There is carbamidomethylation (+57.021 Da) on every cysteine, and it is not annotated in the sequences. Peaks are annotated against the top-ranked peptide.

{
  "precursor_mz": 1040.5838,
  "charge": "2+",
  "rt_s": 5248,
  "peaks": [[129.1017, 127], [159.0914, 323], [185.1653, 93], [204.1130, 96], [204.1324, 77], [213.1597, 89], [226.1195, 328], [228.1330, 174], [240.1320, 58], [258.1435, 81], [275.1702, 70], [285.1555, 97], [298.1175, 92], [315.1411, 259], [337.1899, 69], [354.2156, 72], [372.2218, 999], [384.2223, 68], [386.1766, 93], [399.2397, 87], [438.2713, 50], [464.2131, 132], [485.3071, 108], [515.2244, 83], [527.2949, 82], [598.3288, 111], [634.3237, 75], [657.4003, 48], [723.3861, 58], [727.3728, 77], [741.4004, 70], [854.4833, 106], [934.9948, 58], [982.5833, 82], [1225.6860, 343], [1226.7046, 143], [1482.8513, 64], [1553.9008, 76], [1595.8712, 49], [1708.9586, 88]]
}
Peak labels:
mz,ion
275.1702,y2 +QK
372.2218,y3 +P
485.3071,y4 +L
657.4003,y6 +TA
1225.6860,y11
1482.8513,y13 +EK
1553.9008,y14 +A
213.1597,b2 +IV
399.2397,b3 +W
527.2949,b4 +Q
598.3288,b5 +A
727.3728,b6 +E
1595.8712,b14
1708.9586,b15 +L
129.1017,y1-H2O
258.1435,y2-NH3
354.2156,y3-H2O
185.1653,a2
226.1195,int(PQ)
438.2713,int(PVLQ)
515.2244,int(WQAE)
159.0914,Imm-W
Best match: IVWQAEKPVLQMTALPQK - 0.99
Modifications: none; Elemental formula: C96H158N24O25S; Mass error: -1.0 ppm; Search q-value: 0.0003; Precursor neutral mass: 2079.153 Da
Likely co-fragmented peptide: GAVVGIDLGTTNSCVAVMEGK (2+, m/z 1039.51): y2 204.1324, b3 228.1330, b5 384.2223, y4 464.2131, y6 634.3237

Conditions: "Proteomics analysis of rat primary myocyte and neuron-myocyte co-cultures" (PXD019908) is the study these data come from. Species of origin: Rattus norvegicus. The proteins were cleaved with trypsin. Run on Q Exactive.